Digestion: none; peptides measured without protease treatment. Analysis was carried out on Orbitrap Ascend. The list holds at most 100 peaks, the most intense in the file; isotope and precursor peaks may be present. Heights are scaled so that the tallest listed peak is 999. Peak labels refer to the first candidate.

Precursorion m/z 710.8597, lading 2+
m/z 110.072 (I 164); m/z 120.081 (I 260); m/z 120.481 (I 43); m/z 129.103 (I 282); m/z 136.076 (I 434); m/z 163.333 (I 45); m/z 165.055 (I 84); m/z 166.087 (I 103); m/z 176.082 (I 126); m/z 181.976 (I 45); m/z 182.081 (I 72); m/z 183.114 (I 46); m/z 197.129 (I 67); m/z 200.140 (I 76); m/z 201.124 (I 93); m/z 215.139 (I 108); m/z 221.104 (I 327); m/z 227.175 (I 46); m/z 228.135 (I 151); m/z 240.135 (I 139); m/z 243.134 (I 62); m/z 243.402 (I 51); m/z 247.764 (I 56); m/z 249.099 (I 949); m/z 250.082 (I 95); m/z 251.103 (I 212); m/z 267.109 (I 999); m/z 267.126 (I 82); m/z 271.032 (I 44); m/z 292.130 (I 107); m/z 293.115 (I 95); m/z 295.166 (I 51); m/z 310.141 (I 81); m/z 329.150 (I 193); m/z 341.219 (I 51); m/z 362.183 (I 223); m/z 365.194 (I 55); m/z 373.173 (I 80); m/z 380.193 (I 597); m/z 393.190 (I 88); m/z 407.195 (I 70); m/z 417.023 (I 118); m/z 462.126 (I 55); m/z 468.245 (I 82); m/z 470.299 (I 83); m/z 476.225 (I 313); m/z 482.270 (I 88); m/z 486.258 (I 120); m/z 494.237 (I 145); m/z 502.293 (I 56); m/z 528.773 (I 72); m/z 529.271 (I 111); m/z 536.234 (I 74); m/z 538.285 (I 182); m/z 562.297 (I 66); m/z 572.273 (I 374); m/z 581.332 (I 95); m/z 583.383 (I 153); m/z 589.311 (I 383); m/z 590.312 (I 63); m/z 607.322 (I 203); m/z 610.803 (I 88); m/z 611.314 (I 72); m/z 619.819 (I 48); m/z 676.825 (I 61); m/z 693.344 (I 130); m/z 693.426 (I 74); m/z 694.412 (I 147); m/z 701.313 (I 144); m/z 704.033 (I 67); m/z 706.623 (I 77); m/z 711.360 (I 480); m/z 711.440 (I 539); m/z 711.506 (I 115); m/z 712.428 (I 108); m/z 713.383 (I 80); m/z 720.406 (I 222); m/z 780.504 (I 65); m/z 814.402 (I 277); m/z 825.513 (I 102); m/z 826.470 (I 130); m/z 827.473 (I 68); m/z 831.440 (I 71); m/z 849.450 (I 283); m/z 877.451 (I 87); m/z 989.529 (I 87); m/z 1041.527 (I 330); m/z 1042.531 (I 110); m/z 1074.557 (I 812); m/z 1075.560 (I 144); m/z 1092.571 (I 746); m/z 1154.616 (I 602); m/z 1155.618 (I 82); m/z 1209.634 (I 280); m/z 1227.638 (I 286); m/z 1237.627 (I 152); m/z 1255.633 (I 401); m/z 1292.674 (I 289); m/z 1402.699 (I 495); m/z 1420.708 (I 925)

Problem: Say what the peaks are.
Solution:
166.087,y_1 +F
329.150,y_2 +Y
572.273,y_4 +KD
701.313,y_5 +E
814.402,y_6 +L
1041.527,y_8 +NL
1154.616,y_9 +L
267.109,b_2 +EH
380.193,b_3 +L
494.237,b_4 +N
607.322,b_5 +L
720.406,b_6 +L
849.450,b_7 +E
1092.571,b_9 +KD
1255.633,b_10 +Y
249.099,b_2-H2O
362.183,b_3-H2O
476.225,b_4-H2O
589.311,b_5-H2O
831.440,b_7-H2O
1074.557,b_9-H2O
1237.627,b_10-H2O
1227.638,a_10
1420.708,p
200.140,internal LN-CO
215.139,internal LE-CO
227.175,internal LL
228.135,internal LN
243.134,internal LE
341.219,internal LNL
365.194,internal HLN
373.173,internal EKD
407.195,internal KDY
486.258,internal LEKD
536.234,internal EKDY
110.072,H immonium
120.081,F immonium
136.076,Y immonium
590.312,b_5-H2O 13C
1042.531,y_8 13C
1075.560,b_9-H2O 13C
1155.618,y_9 13C

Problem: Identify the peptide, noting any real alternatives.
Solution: EHLNLLEKDYF
How sure: 0.99

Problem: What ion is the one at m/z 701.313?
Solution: Assignment for m/z 701.313: y_5, i.e. the last 5 residues (EKDYF), charge 1+.

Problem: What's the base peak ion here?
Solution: That's b_2 at m/z 267.109, in other words the first 2 residues (EH), charge 1+.

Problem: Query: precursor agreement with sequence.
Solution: Expected m/z 710.8590; deviation +1.0 ppm.

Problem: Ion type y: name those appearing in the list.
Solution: y1, y2, y4, y5, y6, y8 and y9.